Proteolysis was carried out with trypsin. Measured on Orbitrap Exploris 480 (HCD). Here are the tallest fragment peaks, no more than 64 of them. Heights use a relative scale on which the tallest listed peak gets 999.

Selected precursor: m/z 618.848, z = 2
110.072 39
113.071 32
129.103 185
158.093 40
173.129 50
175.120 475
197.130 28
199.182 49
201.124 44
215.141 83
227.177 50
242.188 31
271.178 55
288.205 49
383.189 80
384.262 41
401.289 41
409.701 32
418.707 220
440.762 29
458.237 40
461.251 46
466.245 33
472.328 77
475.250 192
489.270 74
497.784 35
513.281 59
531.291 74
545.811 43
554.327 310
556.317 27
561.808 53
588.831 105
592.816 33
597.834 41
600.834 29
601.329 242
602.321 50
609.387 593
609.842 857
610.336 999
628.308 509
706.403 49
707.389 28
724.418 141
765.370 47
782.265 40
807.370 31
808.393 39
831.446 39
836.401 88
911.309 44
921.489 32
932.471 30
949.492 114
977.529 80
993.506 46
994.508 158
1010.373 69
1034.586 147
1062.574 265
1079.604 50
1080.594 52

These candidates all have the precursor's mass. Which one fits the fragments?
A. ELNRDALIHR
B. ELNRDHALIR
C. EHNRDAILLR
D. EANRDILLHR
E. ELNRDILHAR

ELNRDHALIR, candidate B. Matching the b and y ions to the spectrum gives 9 for A, 18 for B, 9 for C, 3 for D and 9 for E.

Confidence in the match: very high
Peak assignments: [(110.072, "immonium H"), (158.093, "y_1-NH3"), (175.120, "y_1"), (199.182, "int(LI-CO)"), (215.141, "a_2"), (227.177, "int(LI)"), (271.178, "y_2-NH3"), (288.205, "y_2"), (383.189, "b_6(2+)"), (384.262, "y_3-NH3"), (401.289, "y_3"), (409.701, "b_7-H2O(2+)"), (418.707, "b_7(2+)"), (440.762, "y_7(2+)"), (466.245, "b_8-H2O(2+)"), (472.328, "y_4"), (475.250, "b_8(2+)"), (489.270, "y_8-NH3(2+)"), (497.784, "y_8(2+)"), (513.281, "b_4"), (545.811, "y_9-NH3(2+)"), (554.327, "y_9(2+)"), (609.387, "y_5"), (609.842, "parent-H2O(2+)"), (610.336, "parent-NH3(2+)"), (628.308, "b_5"), (706.403, "y_6-H2O"), (707.389, "y_6-NH3"), (724.418, "y_6"), (765.370, "b_6"), (836.401, "b_7"), (932.471, "b_8-NH3"), (949.492, "b_8"), (977.529, "y_8-NH3"), (1034.586, "a_9"), (1062.574, "b_9")]